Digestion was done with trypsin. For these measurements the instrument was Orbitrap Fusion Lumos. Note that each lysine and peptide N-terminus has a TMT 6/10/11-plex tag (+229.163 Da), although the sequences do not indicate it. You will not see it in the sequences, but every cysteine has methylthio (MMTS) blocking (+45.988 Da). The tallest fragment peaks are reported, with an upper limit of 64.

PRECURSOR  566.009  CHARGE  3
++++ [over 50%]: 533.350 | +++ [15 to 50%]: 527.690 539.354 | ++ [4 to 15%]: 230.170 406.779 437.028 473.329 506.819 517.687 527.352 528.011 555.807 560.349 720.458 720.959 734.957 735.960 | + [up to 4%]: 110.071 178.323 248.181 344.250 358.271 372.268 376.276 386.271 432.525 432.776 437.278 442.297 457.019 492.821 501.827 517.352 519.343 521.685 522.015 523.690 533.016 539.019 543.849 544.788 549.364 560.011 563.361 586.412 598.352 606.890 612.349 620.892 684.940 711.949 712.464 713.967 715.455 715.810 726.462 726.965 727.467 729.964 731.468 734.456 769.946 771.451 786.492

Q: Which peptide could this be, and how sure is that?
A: RKS[Phospho]AELPK (almost certain)

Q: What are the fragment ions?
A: parent-H3PO4+++ = 533.35, y2+ = 473.33, tag ion = 230.17, b3-H3PO4++ = 406.78, b5++ = 555.81, b5-H3PO4++ = 506.82, y1+ = 376.28, y3+ = 586.41, b6-H3PO4++ = 563.36, parent-H2O+++ = 560.01, y5+ = 786.49, b4-H3PO4++ = 442.30, y7-H3PO4++ = 606.89, b2++ = 372.27, b1+ = 386.27, b6++ = 612.35, y4+ = 715.46

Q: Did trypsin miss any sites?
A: The number of missed sites is 2: after R1 and K2.

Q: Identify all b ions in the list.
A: b1, b2, b5 and b6.

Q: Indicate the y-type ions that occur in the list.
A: y1, y2, y3, y4 and y5.